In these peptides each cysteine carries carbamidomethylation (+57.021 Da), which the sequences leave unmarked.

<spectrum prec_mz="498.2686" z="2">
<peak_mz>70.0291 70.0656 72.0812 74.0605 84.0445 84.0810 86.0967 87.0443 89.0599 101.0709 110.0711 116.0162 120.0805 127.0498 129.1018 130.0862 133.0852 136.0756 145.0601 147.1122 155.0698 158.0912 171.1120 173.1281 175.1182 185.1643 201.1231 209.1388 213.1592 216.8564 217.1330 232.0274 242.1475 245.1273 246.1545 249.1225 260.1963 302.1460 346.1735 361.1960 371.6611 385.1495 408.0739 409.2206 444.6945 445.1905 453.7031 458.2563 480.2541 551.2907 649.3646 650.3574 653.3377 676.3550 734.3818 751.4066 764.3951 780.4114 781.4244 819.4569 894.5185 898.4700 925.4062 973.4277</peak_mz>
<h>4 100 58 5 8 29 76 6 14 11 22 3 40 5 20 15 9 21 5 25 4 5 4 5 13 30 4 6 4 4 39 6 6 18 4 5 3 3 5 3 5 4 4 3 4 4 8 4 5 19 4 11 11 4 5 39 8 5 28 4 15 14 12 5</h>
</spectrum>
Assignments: 70.0656 is immonium P | 72.0812 is immonium V | 74.0605 is immonium T | 120.0805 is immonium F | 158.0912 is y1-17 | 171.1120 is internal VA | 173.1281 is internal TV-28 | 175.1182 is y1 | 201.1231 is internal TV | 217.1330 is a2 | 242.1475 is internal VAA | 245.1273 is b2 | 249.1225 is internal FT | 346.1735 is b3 | 409.2206 is y3 | 480.2541 is y4 | 551.2907 is y5 | 650.3574 is y6 | 734.3818 is y7-17 | 751.4066 is y7 | 898.4700 is y8
Match: PFTVAASFR [0.99]
PTMs: none; Monoisotopic mass: 994.5236 Da; Explained intensity: 46%; Backbone bonds with an ion: 7 of 8; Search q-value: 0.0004; Neutral mass: 994.523 Da

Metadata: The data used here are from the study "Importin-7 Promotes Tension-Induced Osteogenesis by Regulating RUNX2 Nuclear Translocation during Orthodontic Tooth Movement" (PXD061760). Sample species: Rattus norvegicus. Digestion protease: trypsin. Acquisition was done on Q Exactive. Fragments with a clear isotope pattern were recalculated as singly charged ions.